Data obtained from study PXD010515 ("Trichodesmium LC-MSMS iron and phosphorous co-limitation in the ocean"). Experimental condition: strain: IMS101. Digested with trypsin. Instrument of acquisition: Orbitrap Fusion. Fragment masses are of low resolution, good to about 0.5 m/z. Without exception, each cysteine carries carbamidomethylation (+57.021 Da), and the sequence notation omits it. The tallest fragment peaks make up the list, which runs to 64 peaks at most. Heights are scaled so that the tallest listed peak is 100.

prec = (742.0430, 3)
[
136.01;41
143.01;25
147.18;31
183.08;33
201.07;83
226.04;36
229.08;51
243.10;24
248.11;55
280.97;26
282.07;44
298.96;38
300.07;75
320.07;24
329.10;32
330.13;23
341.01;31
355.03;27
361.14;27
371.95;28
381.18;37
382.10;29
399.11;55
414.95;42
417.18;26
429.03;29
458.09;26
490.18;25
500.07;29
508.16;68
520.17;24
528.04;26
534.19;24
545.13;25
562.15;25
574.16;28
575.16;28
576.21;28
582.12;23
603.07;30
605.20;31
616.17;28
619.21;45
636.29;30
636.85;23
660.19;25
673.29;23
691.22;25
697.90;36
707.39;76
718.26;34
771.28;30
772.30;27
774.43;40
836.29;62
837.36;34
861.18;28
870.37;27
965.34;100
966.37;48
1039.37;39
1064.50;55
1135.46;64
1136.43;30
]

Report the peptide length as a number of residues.
Residue count: 20.

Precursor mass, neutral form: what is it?
M = (m/z − 1.00728) × 3 = 2223.107 Da.

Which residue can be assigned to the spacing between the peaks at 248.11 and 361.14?
Difference 113.03, in line with leucine or isoleucine (L/I) (residue mass 113.08).

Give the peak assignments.
147.18 [y1 +K], 248.11 [y2 +T], 361.14 [y3 +L], 508.16 [y4 +F], 636.29 [y5 +Q], 707.39 [y6 +A], 836.29 [y7 +E], 965.34 [y8 +E], 1064.50 [y9 +V], 1135.46 [y10 +A], 229.08 [b2 +EV], 300.07 [b3 +A], 399.11 [b4 +V], 562.15 [b5 +Y], 619.21 [b6 +G], 718.26 [b7 +V], 545.13 [b10++ +NQE], 1039.37 [b19++], 490.18 [y4-H2O], 282.07 [b3-H2O], 201.07 [a2], 534.19 [a5], 136.01 [imm. Y], 837.36 [y7 isotope], 966.37 [y8 isotope], 1136.43 [y10 isotope]

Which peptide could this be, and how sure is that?
EVAVYGVNQEAVEEAQFLTK [99%]

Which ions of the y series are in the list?
y1, y2, y3, y4, y5, y6, y7, y8, y9 and y10.

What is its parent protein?
Thioredoxin-disulfide reductase (Tery_1699, Q114W0), residues 147 to 166.

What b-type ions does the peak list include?
b2, b3, b4, b5, b6, b7, b10 and b19.